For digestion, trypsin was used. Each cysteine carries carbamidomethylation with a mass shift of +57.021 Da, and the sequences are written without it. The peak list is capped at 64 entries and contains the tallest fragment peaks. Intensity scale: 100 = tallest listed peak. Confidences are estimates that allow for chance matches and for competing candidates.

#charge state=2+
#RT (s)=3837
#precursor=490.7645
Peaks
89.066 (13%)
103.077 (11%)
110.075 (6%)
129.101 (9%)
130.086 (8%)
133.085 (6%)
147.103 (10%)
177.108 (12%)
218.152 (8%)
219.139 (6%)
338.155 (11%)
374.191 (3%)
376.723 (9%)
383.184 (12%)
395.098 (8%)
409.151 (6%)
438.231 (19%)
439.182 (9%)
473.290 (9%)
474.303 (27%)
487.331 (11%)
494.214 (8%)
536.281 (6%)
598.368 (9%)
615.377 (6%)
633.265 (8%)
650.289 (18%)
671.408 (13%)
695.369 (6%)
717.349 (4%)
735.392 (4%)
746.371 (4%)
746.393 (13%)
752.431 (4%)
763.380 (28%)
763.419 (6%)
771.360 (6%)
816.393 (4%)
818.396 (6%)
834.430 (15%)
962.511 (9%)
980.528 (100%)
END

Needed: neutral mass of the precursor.
Mass (neutral) 979.514 Da, computed as (m/z − 1.00728) × 2.

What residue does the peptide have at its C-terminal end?
K = lysine.

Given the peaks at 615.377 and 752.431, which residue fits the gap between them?
That is a gap of 137.054, so it matches histidine (H) (residue mass 137.059).

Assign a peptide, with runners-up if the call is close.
{"GGNHQGVLAK": "99%"}

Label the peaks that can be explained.
- 980.528: p
- 763.380: b8
- 650.289: b7
- 834.430: b9
- 487.331: y5
- 598.368: y6-17
- 129.101: y1-18
- 376.723: y7(2+)
- 633.265: b7-17
- 218.152: y2
- 494.214: b5
- 130.086: y1-17
- 615.377: y6
- 746.371: b8-17
- 735.392: a8
- 752.431: y7